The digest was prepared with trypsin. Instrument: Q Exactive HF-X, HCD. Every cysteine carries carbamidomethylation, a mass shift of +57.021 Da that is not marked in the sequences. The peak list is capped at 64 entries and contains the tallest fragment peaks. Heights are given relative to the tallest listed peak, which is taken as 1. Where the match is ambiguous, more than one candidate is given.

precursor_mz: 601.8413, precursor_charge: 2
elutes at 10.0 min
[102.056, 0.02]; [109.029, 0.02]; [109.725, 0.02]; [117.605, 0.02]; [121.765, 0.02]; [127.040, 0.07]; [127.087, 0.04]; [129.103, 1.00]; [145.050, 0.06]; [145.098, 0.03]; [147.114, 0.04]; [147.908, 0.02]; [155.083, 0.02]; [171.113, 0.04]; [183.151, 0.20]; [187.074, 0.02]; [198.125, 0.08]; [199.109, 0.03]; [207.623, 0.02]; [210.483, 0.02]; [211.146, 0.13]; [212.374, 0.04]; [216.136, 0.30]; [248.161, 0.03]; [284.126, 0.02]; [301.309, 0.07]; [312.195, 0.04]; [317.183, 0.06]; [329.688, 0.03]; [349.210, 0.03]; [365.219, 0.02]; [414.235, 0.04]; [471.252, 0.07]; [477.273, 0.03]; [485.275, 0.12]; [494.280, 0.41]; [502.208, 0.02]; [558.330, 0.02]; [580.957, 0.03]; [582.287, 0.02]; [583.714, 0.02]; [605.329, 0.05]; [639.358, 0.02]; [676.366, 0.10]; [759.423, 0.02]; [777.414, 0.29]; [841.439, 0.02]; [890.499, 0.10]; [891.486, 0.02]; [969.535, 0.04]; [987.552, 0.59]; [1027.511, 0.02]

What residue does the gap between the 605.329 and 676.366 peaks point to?
With a residue mass of 71.037, alanine (A) matches the gap of 71.037.

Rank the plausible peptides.
SKPLTAQQTTK
Est. probability: 90%

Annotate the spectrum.
147.114,y1
248.161,y2
349.210,y3
477.273,y4
605.329,y5
676.366,y6
777.414,y7
890.499,y8
987.552,y9
494.280,y9^2+
558.330,y10^2+
216.136,b2
129.103,y1-H2O
969.535,y9-H2O
485.275,y9-H2O^2+
198.125,b2-H2O
199.109,b2-NH3
183.151,int(PL-CO)
211.146,int(PL)
312.195,int(PLT)
414.235,int(LTAQ)

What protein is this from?
Fibronectin (FN1, P02751), residues 986 to 996.

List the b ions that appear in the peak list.
b2.

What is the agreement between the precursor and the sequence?
Error in ppm: +1.2 (calculated m/z 601.8406).